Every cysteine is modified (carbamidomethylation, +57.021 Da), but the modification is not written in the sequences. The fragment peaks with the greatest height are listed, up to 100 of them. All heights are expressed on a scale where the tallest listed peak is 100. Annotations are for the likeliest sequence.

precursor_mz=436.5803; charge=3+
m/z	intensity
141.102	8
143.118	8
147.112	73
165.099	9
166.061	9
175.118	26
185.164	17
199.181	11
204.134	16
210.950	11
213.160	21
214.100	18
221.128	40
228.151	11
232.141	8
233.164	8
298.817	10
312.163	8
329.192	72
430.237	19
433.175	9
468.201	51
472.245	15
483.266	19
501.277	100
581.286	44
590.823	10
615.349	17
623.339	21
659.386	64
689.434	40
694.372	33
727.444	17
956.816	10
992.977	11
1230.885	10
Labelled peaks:
175.118 → y1 +R
232.141 → y2 +G
329.192 → y3 +P
165.099 → y3^2
430.237 → y4 +T
501.277 → y5 +A
727.444 → y7 +LI
468.201 → b4
581.286 → b5 +I
694.372 → b6 +L
312.163 → y3-NH3
483.266 → y5-H2O
143.118 → a2
Possible identities:
1) LGCHILIATPGR, confident, 99%
Elemental formula: C57H98N18O15S; Theoretical neutral mass: 1306.7180 Da; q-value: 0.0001; From protein: ATP-dependent RNA helicase laf-1 (laf-1, D0PV95); Species: Caenorhabditis elegans; Precursor neutral mass: 1306.719 Da; Order not fixed by the main ion series: L1-H4

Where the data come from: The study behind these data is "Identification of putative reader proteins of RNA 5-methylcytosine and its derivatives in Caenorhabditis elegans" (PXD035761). Organism(s): Caenorhabditis elegans. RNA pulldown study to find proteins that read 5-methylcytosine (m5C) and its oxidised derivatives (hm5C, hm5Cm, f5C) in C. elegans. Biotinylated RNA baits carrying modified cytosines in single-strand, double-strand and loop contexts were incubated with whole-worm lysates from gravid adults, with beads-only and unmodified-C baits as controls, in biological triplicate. Recorded for this sample: material: whole worm lysate, RNA bait pulldown; time: gravid adult; medium: NGM plates with E. coli HB101. For digestion, trypsin was used. Data were collected on Q Exactive. Peaks come from MaxQuant's processed lists, in which most multiply charged fragments are given as 1+.